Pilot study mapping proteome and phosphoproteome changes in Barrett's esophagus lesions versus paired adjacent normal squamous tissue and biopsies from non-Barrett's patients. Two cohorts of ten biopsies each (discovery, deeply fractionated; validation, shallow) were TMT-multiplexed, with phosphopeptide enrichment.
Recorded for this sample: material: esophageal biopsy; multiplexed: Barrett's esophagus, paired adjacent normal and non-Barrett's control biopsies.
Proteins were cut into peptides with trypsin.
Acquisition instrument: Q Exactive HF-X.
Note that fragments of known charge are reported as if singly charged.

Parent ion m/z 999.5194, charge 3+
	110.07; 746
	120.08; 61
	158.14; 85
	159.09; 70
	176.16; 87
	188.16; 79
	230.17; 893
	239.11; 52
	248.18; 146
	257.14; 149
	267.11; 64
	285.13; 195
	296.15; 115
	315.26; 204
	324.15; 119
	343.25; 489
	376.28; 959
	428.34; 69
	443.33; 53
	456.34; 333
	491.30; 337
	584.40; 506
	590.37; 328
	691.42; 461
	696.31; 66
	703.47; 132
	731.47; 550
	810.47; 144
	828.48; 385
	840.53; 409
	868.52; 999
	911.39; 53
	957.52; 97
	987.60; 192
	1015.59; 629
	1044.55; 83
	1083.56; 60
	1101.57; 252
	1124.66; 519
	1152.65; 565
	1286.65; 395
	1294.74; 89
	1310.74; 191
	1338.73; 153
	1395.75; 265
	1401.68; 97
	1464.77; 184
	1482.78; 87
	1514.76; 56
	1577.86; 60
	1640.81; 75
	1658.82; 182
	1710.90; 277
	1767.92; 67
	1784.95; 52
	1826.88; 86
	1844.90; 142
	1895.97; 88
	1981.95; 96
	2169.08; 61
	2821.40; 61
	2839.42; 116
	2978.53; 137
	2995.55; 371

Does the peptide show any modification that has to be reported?
Yes, as follows: a TMT 6/10/11-plex tag on the N-terminus and a TMT 6/10/11-plex tag on K22.

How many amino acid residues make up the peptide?
It has 22 residues.

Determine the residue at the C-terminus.
It is lysine (K).

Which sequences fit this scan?
[+229.1629]-LIQFHFHWGSLDGQGSEHTVDK[+229.1629]
Est. probability: 99%

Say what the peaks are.
| m/z | ion |
|---|---|
| 376.28 | y1 |
| 491.30 | y2 |
| 590.37 | y3 |
| 691.42 | y4 |
| 828.48 | y5 |
| 957.52 | y6 |
| 1044.55 | y7 |
| 1101.57 | y8 |
| 1286.65 | y10 |
| 1401.68 | y11 |
| 1514.76 | y12 |
| 1658.82 | y14 |
| 1844.90 | y15 |
| 1981.95 | y16 |
| 343.25 | b1 |
| 456.34 | b2 |
| 584.40 | b3 |
| 731.47 | b4 |
| 868.52 | b5 |
| 1015.59 | b6 |
| 1152.65 | b7 |
| 1338.73 | b8 |
| 1395.75 | b9 |
| 1482.78 | b10 |
| 1710.90 | b12 |
| 1767.92 | b13 |
| 1895.97 | b14 |
| 2169.08 | b17 |
| 810.47 | y5-H2O |
| 1083.56 | y8-H2O |
| 1640.81 | y14-H2O |
| 1826.88 | y15-H2O |
| 1464.77 | b10-H2O |
| 1577.86 | b11-H2O |
| 315.26 | a1 |
| 428.34 | a2 |
| 703.47 | a4 |
| 840.53 | a5 |
| 987.60 | a6 |
| 1124.66 | a7 |
| 1310.74 | a8 |
| 239.11 | internal HT |
| 257.14 | internal FH-CO |
| 267.11 | internal EH |
| 285.13 | internal FH |
| 296.15 | internal HW-CO |
| 324.15 | internal HW |
| 110.07 | imm. H |
| 120.08 | imm. F |
| 159.09 | imm. W |
| 230.17 | cleaved tag |